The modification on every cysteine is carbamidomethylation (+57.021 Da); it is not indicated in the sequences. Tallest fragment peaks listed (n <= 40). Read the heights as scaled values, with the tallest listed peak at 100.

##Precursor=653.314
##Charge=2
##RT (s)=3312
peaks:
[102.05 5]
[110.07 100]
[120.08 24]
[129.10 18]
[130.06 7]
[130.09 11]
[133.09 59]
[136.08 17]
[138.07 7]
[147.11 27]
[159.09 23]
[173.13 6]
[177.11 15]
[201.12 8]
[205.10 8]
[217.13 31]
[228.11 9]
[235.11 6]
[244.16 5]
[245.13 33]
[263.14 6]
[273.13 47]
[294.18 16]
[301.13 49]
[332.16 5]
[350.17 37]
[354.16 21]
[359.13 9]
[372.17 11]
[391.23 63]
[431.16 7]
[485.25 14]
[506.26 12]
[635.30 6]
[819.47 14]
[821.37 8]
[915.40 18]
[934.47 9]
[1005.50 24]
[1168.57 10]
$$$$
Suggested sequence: HYALWEDPFK - 99%
Molecular formula: C64H84N14O16 | Calculated mass: 1304.6190 Da | Explained intensity: 75% | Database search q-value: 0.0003 | Neutral mass: 1304.613 Da | Order taken from the database: none
Fragment matches: imm. E 102.05, imm. H 110.07, imm. F 120.08, y1-H2O 129.10, y1-NH3 130.09, imm. Y 136.08, y1 147.11, imm. W 159.09, PF-CO internal 217.13, YA internal 235.11, PF internal 245.13, a2 273.13, y2 294.18, b2 301.13, b3-H2O 354.16, b3 372.17, y3 391.23, WED internal 431.16, b4 485.25, y4 506.26, y5 635.30, b7 915.40, y7 934.47, y8 1005.50, y9 1168.57

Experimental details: Recorded for this sample: organism: Arabidopsis thaliana; strain: Columbia; material: leaf apoplastic fluid; genotype: wild type; extract: Lys-C/trypsin digest. Peptides were generated by digestion with trypsin. Fragmentation: HCD; instrument: Q Exactive.